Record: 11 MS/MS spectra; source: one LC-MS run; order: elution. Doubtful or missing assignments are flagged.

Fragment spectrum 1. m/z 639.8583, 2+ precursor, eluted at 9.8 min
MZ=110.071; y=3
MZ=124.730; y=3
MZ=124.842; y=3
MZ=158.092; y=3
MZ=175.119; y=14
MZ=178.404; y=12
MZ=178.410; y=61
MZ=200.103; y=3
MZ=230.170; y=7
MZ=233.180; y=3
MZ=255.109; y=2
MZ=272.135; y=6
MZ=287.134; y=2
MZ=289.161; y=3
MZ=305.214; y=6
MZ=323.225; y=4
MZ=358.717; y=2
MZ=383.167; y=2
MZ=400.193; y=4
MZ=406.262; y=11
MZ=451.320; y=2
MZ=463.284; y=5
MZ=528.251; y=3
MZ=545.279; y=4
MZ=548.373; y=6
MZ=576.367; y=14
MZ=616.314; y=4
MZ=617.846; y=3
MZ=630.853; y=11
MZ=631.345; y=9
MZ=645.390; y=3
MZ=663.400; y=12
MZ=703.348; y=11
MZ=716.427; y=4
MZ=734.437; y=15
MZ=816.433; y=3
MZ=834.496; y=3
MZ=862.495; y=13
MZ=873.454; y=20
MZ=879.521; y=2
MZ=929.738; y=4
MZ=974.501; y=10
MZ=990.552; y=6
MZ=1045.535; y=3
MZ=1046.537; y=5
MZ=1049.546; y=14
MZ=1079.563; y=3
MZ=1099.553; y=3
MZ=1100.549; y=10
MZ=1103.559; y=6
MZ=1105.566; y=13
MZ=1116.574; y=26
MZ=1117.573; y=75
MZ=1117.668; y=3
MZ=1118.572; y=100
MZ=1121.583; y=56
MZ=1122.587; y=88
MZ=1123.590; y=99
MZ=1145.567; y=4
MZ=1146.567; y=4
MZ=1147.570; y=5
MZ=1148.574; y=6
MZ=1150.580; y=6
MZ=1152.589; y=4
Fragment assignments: y(1) +R (175.12) | y(2) +N (289.16) | y(4) +QQ (545.28) | y(5) +A (616.31) | y(6) +S (703.35) | y(7) +I (816.43) | y(8) +G (873.45) | b(1) +[+304.2071]-T (406.26) | b(2) +G (463.28) | b(3) +I (576.37) | b(4) +S (663.40) | b(5) +A (734.44) | b(6) +Q (862.50) | b(7) +Q (990.55) | y(1)-17 (158.09) | y(2)-17 (272.14) | y(3)-17 (400.19) | y(4)-17 (528.25) | b(4)-18 (645.39) | b(5)-18 (716.43) | a(3) (548.37) | a(6) (834.50) | precursor-18^2 (630.85) | precursor-17^2 (631.35) | int(SAQ) (287.13) | cleaved tag (305.21)
Likeliest peptide: [+304.2071]-TGISAQQNR, probability 99%

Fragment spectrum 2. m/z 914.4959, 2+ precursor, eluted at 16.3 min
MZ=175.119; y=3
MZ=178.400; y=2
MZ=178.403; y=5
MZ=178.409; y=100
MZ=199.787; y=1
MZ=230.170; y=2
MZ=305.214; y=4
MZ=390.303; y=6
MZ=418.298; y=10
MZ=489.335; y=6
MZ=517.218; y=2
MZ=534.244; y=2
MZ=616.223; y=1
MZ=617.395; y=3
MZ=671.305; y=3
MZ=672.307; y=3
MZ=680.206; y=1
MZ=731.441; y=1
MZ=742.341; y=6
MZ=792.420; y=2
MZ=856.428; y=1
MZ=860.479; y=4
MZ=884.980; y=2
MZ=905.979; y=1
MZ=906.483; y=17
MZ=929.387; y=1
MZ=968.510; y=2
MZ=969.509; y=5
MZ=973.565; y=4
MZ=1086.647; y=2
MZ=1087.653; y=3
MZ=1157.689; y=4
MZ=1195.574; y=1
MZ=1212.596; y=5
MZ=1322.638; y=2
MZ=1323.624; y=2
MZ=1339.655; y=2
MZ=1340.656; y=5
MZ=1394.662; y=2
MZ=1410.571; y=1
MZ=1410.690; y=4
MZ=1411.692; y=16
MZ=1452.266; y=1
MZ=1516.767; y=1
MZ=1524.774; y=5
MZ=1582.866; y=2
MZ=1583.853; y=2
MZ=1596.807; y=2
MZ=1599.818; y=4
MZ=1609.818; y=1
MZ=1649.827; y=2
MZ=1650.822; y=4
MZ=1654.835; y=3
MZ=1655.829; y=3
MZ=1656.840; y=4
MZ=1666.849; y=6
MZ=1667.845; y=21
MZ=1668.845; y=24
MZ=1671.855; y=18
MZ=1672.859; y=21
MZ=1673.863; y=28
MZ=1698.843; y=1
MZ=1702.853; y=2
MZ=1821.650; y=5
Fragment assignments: y(1) +R (175.12) | y(4) +C[+57.0215]QA (534.24) | y(5) +H (671.31) | y(6) +A (742.34) | y(8) +LI (968.51) | y(11) +QNE (1339.66) | y(12) +A (1410.69) | b(1) +[+304.2071]-L (418.30) | b(2) +A (489.34) | b(3) +Q (617.40) | b(4) +N (731.44) | b(5) +E (860.48) | b(6) +L (973.57) | b(7) +I (1086.65) | b(8) +A (1157.69) | y(4)-17 (517.22) | y(11)-17 (1322.64) | a(1) (390.30) | precursor-17^2 (905.98) | cleaved tag (305.21) | b(7) isotope (1087.65)
Likeliest peptide: [+304.2071]-LAQNELIAHC[+57.0215]QAR, probability 99%

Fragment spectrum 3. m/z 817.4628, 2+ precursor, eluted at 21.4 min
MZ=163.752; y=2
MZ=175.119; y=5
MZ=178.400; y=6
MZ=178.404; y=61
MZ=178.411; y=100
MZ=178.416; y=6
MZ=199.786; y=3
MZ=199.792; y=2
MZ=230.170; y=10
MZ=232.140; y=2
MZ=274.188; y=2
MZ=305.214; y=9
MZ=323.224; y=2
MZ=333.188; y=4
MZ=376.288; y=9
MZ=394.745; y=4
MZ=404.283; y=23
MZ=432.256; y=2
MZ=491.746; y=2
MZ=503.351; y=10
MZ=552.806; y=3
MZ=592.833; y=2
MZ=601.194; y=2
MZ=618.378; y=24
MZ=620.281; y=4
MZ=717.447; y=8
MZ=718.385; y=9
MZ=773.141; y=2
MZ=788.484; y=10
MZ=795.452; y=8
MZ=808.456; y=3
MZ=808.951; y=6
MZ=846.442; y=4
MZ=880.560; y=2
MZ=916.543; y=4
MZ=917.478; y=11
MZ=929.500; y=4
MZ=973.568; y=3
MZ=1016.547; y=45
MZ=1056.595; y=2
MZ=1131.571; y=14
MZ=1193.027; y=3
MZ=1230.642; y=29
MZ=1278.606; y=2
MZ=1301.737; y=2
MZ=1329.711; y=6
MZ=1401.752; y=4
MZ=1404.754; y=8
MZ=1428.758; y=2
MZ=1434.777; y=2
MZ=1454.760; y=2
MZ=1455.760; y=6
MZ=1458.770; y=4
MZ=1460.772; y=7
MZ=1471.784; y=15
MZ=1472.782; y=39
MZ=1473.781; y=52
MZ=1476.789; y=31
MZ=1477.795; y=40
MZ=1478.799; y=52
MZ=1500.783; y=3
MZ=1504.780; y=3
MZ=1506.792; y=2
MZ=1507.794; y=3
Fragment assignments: y(1) +R (175.12) | y(2) +G (232.14) | y(3) +T (333.19) | y(4) +V (432.26) | y(7) +GTQ (718.39) | y(8) +Q (846.44) | y(9) +A (917.48) | y(10) +V (1016.55) | y(11) +D (1131.57) | y(12) +V (1230.64) | b(1) +[+304.2071]-V (404.28) | b(2) +V (503.35) | b(3) +D (618.38) | b(4) +V (717.45) | b(5) +A (788.48) | b(6) +Q (916.54) | b(7) +G (973.57) | b(10) +TQV (1301.74) | b(8)-18 (1056.60) | a(1) (376.29) | precursor-18^2 (808.46) | precursor-17^2 (808.95) | cleaved tag (305.21)
Likeliest peptide: [+304.2071]-VVDVAQGTQVTGR, probability 99%

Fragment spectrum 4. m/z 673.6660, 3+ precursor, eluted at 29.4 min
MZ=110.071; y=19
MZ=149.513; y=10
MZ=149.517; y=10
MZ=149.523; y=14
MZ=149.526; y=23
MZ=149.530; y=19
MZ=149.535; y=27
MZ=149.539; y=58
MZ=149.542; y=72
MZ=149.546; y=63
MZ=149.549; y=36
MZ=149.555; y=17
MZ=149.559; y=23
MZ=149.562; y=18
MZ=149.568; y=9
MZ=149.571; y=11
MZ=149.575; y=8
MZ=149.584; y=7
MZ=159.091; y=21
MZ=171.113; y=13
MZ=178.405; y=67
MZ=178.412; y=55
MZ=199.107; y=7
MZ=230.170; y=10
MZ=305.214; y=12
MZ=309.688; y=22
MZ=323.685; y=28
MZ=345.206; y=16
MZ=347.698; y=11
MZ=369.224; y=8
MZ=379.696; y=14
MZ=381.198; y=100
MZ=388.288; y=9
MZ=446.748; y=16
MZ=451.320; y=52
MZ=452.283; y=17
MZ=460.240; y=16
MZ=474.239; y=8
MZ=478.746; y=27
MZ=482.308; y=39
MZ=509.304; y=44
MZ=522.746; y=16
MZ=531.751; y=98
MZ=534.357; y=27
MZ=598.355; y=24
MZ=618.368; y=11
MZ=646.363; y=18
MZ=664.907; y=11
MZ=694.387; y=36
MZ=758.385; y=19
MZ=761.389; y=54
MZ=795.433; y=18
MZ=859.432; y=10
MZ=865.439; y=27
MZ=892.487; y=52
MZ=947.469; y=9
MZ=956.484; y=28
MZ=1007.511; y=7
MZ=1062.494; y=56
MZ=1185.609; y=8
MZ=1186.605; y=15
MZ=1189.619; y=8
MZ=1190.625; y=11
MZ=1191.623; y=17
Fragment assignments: y(1) +K[+304.2071] (451.32) | y(2) +M[+15.9949] (598.36) | y(3) +C[+57.0215] (758.39) | y(3)^2 (379.70) | y(4) +T (859.43) | y(5) +P (956.48) | y(5)^2 (478.75) | b(1) +[+304.2071]-F (452.28) | b(2) +G (509.30) | b(3) +H (646.36) | b(3)^2 (323.69) | b(4) +D (761.39) | b(4)^2 (381.20) | b(5) +W (947.47) | b(5)^2 (474.24) | b(6) +D (1062.49) | b(6)^2 (531.75) | y(2)-64 (534.36) | y(3)-64 (694.39) | y(3)-64^2 (347.70) | y(4)-64 (795.43) | y(5)-64 (892.49) | y(5)-64^2 (446.75) | y(6)-64 (1007.51) | b(6)-18^2 (522.75) | a(3) (618.37) | int(PT-28) (171.11) | int(PT) (199.11) | imm. H (110.07) | imm. W (159.09) | cleaved tag (305.21)
Likeliest peptide: [+304.2071]-FGHDWDPTC[+57.0215]M[+15.9949]K[+304.2071] isolated at M+1, probability 99%

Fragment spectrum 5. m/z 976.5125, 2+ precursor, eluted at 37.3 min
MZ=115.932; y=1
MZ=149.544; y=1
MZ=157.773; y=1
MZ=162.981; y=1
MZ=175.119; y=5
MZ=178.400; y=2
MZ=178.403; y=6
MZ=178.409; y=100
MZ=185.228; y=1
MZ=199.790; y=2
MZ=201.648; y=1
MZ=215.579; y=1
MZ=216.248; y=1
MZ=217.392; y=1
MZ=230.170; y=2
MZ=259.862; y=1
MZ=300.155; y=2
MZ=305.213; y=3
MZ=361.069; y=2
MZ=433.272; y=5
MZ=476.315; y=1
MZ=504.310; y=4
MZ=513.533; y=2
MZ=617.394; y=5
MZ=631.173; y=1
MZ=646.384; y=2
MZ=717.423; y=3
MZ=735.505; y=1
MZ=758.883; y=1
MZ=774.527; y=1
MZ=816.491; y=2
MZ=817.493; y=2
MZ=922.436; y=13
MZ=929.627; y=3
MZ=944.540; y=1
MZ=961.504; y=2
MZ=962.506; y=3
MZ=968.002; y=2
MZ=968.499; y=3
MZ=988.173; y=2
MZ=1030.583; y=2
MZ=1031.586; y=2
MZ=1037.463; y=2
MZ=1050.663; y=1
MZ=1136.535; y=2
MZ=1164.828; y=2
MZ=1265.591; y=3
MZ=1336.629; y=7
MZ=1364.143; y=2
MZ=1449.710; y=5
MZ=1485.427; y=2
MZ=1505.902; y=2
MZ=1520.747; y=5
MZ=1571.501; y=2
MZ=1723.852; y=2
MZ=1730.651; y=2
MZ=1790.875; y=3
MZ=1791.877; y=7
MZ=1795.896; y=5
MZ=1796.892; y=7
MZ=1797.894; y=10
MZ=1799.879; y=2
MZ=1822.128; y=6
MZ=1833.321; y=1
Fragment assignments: y(1) +R (175.12) | y(9) (922.44) | y(10) +D (1037.46) | y(11) +V (1136.54) | b(1) +[+304.2071]-Q (433.27) | b(2) +A (504.31) | b(3) +L (617.39) | b(5) +AQ (816.49) | b(7) +VD (1030.58) | a(2) (476.32) | precursor-17^2 (968.00) | cleaved tag (305.21) | b(5) isotope (817.49) | precursor-17^2 isotope (968.50) | b(7) isotope (1031.59)
Likeliest peptide: [+304.2071]-QALAQVDGGANFSVDR, probability 90%

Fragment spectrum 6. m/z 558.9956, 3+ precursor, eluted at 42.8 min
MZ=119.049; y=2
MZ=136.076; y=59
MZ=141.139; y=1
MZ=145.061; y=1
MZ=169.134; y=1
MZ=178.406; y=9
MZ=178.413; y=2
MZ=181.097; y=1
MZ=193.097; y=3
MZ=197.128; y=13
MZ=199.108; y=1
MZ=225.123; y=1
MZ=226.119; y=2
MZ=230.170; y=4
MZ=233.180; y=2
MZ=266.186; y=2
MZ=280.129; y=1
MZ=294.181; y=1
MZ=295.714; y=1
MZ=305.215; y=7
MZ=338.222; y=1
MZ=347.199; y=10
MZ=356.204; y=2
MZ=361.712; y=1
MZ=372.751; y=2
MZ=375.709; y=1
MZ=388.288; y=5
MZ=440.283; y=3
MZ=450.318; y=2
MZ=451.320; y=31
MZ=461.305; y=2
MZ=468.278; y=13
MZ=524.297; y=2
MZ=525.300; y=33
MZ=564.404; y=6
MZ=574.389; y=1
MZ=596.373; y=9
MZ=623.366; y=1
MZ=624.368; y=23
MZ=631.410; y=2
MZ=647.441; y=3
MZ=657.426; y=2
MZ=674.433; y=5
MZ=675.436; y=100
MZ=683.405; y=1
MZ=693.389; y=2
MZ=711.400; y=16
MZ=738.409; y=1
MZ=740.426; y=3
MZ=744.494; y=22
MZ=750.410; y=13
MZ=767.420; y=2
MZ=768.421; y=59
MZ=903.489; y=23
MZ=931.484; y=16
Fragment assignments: y(1) +K[+304.2071] (451.32) | y(2) +L (564.40) | y(3) +T[-18.0106] (647.44) | y(4) +P (744.49) | y(4)^2 (372.75) | b(1) +[+304.2071]-Y (468.28) | b(2) +G (525.30) | b(3) +V (624.37) | b(4) +S (711.40) | b(5) +G (768.42) | b(6) +Y (931.48) | b(4)-18 (693.39) | b(5)-18 (750.41) | a(1) (440.28) | a(3) (596.37) | a(4) (683.41) | a(5) (740.43) | a(6) (903.49) | int(SG) (145.06) | int(T[-18.0106]L-28) (169.13) | int(PT[-18.0106]) (181.10) | int(T[-18.0106]L) (197.13) | int(PT[-18.0106]L) (294.18) | imm. Y (136.08) | cleaved tag (305.22)
Likeliest peptide: [+304.2071]-YGVSGYPT[-18.0106]LK[+304.2071], probability 90%

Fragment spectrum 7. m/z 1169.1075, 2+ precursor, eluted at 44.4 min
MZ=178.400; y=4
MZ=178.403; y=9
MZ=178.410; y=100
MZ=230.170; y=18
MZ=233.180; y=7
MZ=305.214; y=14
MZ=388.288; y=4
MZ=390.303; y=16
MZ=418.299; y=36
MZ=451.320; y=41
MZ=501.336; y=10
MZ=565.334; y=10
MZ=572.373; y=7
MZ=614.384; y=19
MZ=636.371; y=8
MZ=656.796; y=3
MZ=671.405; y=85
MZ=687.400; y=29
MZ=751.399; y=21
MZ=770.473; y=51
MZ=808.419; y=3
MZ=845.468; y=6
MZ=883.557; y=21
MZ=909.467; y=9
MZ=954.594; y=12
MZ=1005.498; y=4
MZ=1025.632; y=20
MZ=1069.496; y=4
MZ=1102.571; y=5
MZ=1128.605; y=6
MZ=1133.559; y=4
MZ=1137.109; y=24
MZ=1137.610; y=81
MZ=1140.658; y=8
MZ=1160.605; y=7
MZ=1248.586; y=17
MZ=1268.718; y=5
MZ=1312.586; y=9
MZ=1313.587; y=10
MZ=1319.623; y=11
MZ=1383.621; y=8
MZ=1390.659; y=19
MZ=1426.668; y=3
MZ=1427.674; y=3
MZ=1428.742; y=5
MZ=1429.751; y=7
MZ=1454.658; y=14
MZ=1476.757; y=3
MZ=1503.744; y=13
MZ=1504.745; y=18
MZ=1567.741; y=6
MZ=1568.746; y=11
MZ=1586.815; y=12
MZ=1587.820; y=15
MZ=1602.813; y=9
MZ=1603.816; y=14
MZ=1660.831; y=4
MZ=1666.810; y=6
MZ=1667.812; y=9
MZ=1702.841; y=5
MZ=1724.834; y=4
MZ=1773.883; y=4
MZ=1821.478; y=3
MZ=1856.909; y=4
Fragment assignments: y(1) +K[+304.2071] (451.32) | y(2) +Y (614.38) | y(3) +G (671.41) | y(4) +V (770.47) | y(5) +I (883.56) | y(6) +A (954.59) | y(7) +A (1025.63) | y(8) +D (1140.66) | y(9) +Q (1268.72) | y(10) +C[+57.0215] (1428.74) | y(12) +GT (1586.82) | b(1) +[+304.2071]-L (418.30) | b(2) +M[+15.9949] (565.33) | b(3) +A (636.37) | b(4) +D (751.40) | b(5) +G (808.42) | b(6) +T (909.47) | b(7) +C[+57.0215] (1069.50) | b(9) +QD (1312.59) | b(10) +A (1383.62) | b(11) +A (1454.66) | b(12) +I (1567.74) | b(13) +V (1666.81) | b(2)-64 (501.34) | b(3)-64 (572.37) | b(4)-64 (687.40) | b(6)-64 (845.47) | b(7)-64 (1005.50) | b(8)-64 (1133.56) | b(9)-64 (1248.59) | b(10)-64 (1319.62) | b(11)-64 (1390.66) | b(12)-64 (1503.74) | b(13)-64 (1602.81) | a(1) (390.30) | a(11) (1426.67) | precursor-64^2 (1137.11) | precursor-17^2 (1160.61) | cleaved tag (305.21) | b(9) isotope (1313.59) | a(11) isotope (1427.67) | y(10) isotope (1429.75) | b(12)-64 isotope (1504.75) | y(12) isotope (1587.82) | b(13)-64 isotope (1603.82) | b(13) isotope (1667.81)
Likeliest peptide: [+304.2071]-LM[+15.9949]ADGTC[+57.0215]QDAAIVGYK[+304.2071], probability 99%

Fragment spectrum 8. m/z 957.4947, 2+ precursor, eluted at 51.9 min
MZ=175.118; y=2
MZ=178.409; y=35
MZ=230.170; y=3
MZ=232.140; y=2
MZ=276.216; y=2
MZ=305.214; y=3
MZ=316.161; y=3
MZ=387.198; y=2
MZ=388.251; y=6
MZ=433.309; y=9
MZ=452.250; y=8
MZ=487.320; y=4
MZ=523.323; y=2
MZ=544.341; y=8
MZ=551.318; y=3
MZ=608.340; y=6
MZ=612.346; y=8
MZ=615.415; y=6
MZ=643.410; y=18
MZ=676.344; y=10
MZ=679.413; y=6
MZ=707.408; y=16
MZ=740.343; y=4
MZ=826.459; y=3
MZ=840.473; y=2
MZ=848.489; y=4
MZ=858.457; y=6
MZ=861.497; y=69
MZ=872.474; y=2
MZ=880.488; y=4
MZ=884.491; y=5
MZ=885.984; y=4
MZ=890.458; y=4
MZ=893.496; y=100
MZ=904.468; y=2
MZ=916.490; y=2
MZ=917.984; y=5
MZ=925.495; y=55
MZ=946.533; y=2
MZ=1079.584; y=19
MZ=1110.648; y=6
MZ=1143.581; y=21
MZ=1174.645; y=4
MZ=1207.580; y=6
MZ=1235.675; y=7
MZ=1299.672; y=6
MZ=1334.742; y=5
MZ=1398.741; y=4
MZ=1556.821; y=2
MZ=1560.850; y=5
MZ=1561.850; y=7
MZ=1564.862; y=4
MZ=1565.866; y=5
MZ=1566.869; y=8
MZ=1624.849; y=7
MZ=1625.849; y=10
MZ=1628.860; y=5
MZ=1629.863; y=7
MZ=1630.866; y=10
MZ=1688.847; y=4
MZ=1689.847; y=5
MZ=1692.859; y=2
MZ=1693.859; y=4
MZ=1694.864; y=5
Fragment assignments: y(1) +R (175.12) | y(2) +G (232.14) | y(6) (740.34) | y(11) (1207.58) | b(1) +[+304.2071]-M[+15.9949] (452.25) | b(2) +V (551.32) | b(3) +G (608.34) | b(4) +V (707.41) | b(7) +PAA (946.53) | b(9) +LD (1174.65) | y(3)-17 (316.16) | b(2)-64 (487.32) | b(3)-64 (544.34) | b(4)-64 (643.41) | b(9)-64 (1110.65) | a(2) (523.32) | a(4) (679.41) | precursor-64^2 (925.50) | cleaved tag (305.21)
Likeliest peptide: [+304.2071]-M[+15.9949]VGVPAALDM[+31.9898]MLTGR, probability 20% or [+304.2071]-M[+15.9949]VGVPAALDMM[+31.9898]LTGR, probability 20% or something unlisted, probability 60%
The peaks do not settle the modification site.

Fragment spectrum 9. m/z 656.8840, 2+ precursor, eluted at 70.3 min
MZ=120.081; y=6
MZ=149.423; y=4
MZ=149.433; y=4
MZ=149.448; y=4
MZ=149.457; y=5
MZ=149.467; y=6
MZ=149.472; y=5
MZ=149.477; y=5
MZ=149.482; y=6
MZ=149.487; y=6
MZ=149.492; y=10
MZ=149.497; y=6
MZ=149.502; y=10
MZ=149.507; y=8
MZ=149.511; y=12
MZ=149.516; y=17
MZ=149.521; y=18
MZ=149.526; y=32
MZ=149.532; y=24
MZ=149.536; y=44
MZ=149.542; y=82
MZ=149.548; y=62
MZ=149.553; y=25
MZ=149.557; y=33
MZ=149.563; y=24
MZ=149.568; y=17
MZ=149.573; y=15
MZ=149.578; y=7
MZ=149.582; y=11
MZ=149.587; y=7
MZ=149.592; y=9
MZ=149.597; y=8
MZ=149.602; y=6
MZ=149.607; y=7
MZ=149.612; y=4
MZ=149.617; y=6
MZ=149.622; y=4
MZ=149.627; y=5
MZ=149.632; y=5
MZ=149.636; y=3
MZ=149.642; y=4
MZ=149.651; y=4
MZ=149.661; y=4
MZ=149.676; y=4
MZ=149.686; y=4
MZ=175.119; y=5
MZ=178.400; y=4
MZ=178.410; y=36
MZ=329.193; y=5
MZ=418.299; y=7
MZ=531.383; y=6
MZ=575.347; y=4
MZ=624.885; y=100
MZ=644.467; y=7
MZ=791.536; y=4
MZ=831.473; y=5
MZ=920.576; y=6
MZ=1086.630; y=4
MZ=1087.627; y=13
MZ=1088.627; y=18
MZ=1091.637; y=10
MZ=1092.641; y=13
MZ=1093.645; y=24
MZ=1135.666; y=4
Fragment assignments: y(1) +R (175.12) | b(1) +[+304.2071]-L (418.30) | b(2) +L (531.38) | b(3) +L (644.47) | b(4) +F (791.54) | b(5) +E (920.58) | y(3)-64 (329.19) | y(7)-64 (831.47) | precursor-64^2 (624.89) | imm. F (120.08)
Likeliest peptide: [+304.2071]-LLLFEAM[+15.9949]R, probability 80% or something unlisted, probability 20%

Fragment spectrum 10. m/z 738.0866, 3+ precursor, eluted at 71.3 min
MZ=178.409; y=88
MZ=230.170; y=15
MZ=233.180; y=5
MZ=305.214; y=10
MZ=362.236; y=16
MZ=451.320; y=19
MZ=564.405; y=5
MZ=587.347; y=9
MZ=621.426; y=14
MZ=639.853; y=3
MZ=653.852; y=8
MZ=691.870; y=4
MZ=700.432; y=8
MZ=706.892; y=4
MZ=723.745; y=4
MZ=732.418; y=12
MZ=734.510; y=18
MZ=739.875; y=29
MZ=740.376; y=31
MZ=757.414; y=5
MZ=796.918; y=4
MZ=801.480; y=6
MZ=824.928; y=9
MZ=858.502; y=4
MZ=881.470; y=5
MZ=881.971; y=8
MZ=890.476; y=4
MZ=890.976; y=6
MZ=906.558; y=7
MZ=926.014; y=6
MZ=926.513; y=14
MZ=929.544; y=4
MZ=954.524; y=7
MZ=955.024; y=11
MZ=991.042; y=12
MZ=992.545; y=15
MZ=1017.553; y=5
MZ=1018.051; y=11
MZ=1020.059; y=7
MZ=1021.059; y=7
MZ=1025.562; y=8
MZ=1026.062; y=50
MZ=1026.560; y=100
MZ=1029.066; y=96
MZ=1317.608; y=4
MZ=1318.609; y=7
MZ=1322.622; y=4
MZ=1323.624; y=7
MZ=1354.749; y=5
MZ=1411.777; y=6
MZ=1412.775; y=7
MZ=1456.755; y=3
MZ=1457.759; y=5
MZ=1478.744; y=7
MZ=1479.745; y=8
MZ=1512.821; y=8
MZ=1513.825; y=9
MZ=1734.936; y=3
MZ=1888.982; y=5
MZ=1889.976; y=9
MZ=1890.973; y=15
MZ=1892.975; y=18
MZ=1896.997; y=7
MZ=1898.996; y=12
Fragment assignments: y(1) +K[+304.2071] (451.32) | y(2) +L (564.41) | y(3) +G (621.43) | y(4) +L (734.51) | y(6) +GD (906.56) | y(10) (1354.75) | y(11) +G (1411.78) | y(12) +T (1512.82) | y(15)^2 +PQI (926.01) | b(1) +[+304.2071]-G (362.24) | b(3) +PQ (587.35) | b(4) +I (700.43) | b(5) +T (801.48) | b(6) +G (858.50) | b(12) (1478.74) | b(8)-17 (1025.56) | precursor-17^3 (732.42) | cleaved tag (305.21) | y(11) isotope (1412.78) | b(12) isotope (1479.75) | y(12) isotope (1513.83)
Likeliest peptide: [+304.2071]-GPQITGPSLEGDLGLK[+304.2071] and a sodium ion in place of a proton (+21.982 Da), position not fixed by the fragments, probability 90%

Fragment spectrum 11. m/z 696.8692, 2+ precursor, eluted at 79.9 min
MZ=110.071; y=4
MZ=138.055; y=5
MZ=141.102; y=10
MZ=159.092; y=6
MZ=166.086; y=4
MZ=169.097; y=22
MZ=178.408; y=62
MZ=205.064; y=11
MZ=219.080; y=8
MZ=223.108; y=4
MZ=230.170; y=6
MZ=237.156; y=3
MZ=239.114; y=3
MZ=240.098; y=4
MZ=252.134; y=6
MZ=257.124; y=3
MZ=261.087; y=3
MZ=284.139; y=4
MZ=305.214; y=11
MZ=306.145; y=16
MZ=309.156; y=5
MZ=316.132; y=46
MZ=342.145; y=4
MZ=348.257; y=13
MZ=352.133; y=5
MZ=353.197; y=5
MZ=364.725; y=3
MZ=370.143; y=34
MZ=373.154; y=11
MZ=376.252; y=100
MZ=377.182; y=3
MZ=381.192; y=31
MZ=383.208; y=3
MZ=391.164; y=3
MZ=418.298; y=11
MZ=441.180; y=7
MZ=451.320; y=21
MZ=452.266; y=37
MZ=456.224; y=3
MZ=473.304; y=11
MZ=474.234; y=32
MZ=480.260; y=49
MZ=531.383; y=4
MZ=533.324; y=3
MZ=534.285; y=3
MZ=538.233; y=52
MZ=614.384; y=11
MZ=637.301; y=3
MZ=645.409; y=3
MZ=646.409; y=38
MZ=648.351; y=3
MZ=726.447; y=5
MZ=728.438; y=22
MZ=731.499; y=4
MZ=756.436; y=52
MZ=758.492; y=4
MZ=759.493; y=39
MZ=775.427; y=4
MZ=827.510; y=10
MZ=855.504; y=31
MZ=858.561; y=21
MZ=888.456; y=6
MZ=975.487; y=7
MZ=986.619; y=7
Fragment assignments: y(1) +F (166.09) | y(2) +G (223.11) | y(3) +M[+15.9949] (370.14) | y(4) +A (441.18) | y(5) +P (538.23) | y(6) +V (637.30) | b(1) +[+304.2071]-A (376.25) | b(2) +P (473.30) | b(4) +PW (756.44) | b(5) +V (855.50) | y(3)-64 (306.15) | y(3)-18 (352.13) | y(4)-64 (377.18) | y(5)-64 (474.23) | a(1) (348.26) | a(4) (728.44) | a(5) (827.51) | int(PAM[+15.9949]) (316.13) | int(PAM[+15.9949]G) (373.15) | int(PPW) (381.19) | int(PWV) (383.21) | int(PPWV) (480.26) | int(PPWVPA) (648.35) | imm. W (159.09) | cleaved tag (305.21)
Likeliest peptide: [+304.2071]-APPWVPAM[+15.9949]GF, probability 99%

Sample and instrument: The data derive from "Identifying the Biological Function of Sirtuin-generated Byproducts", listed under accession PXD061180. The sample was taken from Homo sapiens. Sample details: strain: HCT116; material: cell lysate; extract: soluble fraction after 48-58 °C heat gradient; multiplexed treatments: water control, O-acetyl-ADP-ribose, ADP-ribose, nicotinamide, NAD, AMP (1 mM each). Protease used: trypsin. Recorded with HCD fragmentation (instrument: Orbitrap Fusion Lumos).